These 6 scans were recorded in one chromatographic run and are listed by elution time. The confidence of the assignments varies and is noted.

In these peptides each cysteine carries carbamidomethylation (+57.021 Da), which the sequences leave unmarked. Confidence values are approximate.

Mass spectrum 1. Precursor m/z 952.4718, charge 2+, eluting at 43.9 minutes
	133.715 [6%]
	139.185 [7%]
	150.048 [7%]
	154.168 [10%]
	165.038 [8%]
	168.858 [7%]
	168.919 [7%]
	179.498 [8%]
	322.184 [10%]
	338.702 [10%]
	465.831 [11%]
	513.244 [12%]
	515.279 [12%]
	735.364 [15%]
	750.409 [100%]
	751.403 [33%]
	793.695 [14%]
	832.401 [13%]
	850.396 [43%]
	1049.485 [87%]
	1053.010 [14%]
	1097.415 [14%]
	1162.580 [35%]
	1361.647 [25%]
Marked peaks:
- y8, 735.364
- y9, 850.396
- y11, 1049.485
- y12, 1162.580
- y14, 1361.647
Peptide candidates:
1. LESNVAQIAQN[Deamidated]GTANGSTK	90%
Calculated monoisotopic mass: 1902.9283 Da
Order taken from the database: L1-V5, A6-Q7, A9-Q10, G12-K19

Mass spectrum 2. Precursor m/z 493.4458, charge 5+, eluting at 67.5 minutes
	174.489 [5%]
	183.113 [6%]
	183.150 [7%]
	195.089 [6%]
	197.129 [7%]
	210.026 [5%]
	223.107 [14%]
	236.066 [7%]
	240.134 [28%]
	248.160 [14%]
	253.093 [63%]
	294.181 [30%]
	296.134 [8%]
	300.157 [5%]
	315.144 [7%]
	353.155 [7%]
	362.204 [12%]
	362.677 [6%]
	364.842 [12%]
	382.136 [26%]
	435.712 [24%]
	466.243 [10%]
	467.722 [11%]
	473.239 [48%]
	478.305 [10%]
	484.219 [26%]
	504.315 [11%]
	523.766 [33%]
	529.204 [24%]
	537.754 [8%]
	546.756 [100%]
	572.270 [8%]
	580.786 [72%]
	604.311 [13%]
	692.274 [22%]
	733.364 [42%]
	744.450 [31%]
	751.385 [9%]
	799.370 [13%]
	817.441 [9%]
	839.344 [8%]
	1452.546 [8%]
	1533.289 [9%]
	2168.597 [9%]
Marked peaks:
- y2, 248.160
- y3, 362.204
- y9^2, 523.766
- y10^2, 580.786
- y16^3, 604.311
- b3, 296.134
- b4, 353.155
- b5, 466.243
- b7, 751.385
- b9^2, 473.239
- b10^2, 546.756
- b10^3, 364.842
- y10-NH3^2, 572.270
- b7-H2O, 733.364
- b10-H2O^2, 537.754
- int(GH), 195.089
Peptide candidates:
1. TGHGIWVHGM[Oxidation]PLNGDRNELNTK with an M+1 precursor	99%
Calculated monoisotopic mass: 2461.1921 Da
Order taken from the database: T1-H3, H8-G9, P11-L12, G14-L19, T21-K22

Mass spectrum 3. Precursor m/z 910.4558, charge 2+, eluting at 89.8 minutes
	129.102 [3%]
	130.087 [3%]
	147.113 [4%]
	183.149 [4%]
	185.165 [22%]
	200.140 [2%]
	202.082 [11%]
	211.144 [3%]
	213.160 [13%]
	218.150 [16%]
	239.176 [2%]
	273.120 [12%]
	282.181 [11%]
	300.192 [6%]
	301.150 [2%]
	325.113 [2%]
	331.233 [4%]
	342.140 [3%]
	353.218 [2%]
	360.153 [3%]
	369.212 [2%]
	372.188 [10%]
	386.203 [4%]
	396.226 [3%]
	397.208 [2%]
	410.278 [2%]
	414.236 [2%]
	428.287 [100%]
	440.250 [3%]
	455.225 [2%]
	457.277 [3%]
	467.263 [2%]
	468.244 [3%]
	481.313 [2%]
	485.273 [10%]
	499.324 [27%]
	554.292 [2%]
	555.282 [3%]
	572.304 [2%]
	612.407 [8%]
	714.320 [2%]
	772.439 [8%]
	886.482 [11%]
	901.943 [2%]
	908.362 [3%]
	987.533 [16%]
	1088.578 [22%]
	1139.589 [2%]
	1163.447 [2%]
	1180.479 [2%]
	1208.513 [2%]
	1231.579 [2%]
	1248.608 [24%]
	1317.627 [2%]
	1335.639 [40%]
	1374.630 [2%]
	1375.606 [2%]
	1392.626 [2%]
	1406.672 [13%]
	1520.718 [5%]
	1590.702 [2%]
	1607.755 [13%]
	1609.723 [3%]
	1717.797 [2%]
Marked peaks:
- y1, 147.113
- y8, 1088.578
- y9, 1248.608
- y10, 1335.639
- b3, 372.188
- b4, 485.273
- b5, 572.304
- y1-H2O, 129.102
- y1-NH3, 130.087
- y9-NH3, 1231.579
- y10-H2O, 1317.627
- b4-H2O, 467.263
- b4-NH3, 468.244
- b5-H2O, 554.292
- b5-NH3, 555.282
- b6-H2O, 714.320
- a4, 457.277
- precursor-NH3^2, 901.943
Peptide candidates:
1. DQKISCFYQN[Deamidated]KLFK	55%
2. DQKISCFYQ[Deamidated]NKLFK	30%
3. other	15%

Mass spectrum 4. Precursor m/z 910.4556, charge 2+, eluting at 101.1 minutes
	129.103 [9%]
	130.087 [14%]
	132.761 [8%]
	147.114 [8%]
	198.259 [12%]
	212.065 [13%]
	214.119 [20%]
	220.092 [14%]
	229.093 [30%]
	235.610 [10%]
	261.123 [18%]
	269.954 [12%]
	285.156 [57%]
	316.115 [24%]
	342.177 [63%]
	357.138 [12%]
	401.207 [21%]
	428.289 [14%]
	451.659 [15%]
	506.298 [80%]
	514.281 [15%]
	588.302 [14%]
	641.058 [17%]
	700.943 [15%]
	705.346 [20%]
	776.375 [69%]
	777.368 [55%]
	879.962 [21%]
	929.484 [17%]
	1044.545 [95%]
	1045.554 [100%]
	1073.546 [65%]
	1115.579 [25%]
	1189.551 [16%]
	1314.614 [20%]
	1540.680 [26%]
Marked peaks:
- y1, 147.114
- y4, 506.298
- y10, 1044.545
- y11, 1115.579
- b6, 705.346
- b7, 776.375
- b13, 1314.614
- y1-NH3, 130.087
- y9-H2O, 929.484
- a2, 129.103
- y10+i, 1045.554
Peptide candidates:
1. VGTFYHAPSPGAEPYVK	90%
Calculated monoisotopic mass: 1818.8941 Da
Order taken from the database: V1-H6, P8-E13, P14-V16

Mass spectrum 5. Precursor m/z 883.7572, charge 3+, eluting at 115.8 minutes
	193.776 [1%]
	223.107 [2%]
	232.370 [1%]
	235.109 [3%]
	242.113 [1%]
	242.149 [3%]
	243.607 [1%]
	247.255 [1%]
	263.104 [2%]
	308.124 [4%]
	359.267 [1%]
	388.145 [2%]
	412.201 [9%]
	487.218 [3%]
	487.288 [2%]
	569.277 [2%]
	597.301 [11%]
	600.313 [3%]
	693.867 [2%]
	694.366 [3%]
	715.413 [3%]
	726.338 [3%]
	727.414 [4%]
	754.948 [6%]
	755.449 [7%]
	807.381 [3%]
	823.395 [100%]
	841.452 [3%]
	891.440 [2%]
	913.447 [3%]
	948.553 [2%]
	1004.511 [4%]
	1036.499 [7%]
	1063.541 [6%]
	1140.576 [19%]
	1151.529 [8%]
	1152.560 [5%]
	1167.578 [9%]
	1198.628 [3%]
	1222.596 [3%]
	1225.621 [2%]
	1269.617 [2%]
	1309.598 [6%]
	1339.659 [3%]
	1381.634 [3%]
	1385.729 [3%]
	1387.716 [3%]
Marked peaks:
- y5, 597.301
- y6, 726.338
- y7, 823.395
- y7^2, 412.201
- y9, 1036.499
- y10, 1151.529
- y12, 1309.598
- b2, 242.149
- b6, 727.414
- b7, 841.452
- b8, 1004.511
- b9, 1167.578
- b11, 1339.659
- b16^2, 913.447
- int(SADN), 388.145
Peptide candidates:
1. IQTIRN[Deamidated]NYYTASADNVPEGTTYR with an M+1 precursor	75%
2. IQTIRNN[Deamidated]YYTASADNVPEGTTYR with an M+1 precursor	15%

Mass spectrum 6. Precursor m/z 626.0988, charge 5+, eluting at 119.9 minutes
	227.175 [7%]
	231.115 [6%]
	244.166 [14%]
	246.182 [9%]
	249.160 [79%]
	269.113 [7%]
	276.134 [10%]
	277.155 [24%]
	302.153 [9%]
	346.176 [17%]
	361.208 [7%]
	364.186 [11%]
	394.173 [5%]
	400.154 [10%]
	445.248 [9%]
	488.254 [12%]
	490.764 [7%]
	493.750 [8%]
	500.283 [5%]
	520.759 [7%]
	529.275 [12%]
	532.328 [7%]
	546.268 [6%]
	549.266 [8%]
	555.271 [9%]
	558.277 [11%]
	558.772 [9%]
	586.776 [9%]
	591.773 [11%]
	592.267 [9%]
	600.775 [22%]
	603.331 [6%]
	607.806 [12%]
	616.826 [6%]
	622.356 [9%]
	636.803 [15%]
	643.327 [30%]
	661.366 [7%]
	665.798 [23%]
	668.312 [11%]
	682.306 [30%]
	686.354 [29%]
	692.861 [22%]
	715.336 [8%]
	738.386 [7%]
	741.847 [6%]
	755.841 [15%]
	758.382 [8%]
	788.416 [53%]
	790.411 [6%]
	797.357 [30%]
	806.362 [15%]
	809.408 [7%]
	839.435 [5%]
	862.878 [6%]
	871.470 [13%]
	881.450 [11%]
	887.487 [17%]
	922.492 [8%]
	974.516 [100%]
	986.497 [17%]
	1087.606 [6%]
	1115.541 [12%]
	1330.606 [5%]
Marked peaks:
- y2, 244.166
- y4, 488.254
- y6, 686.354
- y8, 871.470
- y9, 986.497
- y9^2, 493.750
- y10, 1115.541
- y10^2, 558.277
- y11^2, 607.806
- y12^2, 643.327
- y13^2, 692.861
- y14^2, 758.382
- b4, 500.283
- b6, 738.386
- b7, 839.435
- b9^2, 520.759
- b10^2, 600.775
- b11^2, 682.306
- b12^2, 755.841
- b13^2, 806.362
- y6-CH4SO, 622.356
- y10-H2O^2, 549.266
- b10-H2O^2, 591.773
- b10-NH3^2, 592.267
- b13-H2O^2, 797.357
- b14-H2O^2, 862.878
- int(MVA), 302.153
Peptide candidates:
1. TREITHTNSCYFTMVAVEN[Deamidated]GKPTPM[Oxidation]PK	99%
Calculated monoisotopic mass: 3125.4620 Da
Order taken from the database: T1-I4, T5-H6, N8-S9, G20-K21, P22-T23, P24-M25, P26-K27

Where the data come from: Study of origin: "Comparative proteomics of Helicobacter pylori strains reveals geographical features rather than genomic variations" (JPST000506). Conditions of this sample: organism: Helicobacter pylori. Digest: trypsin.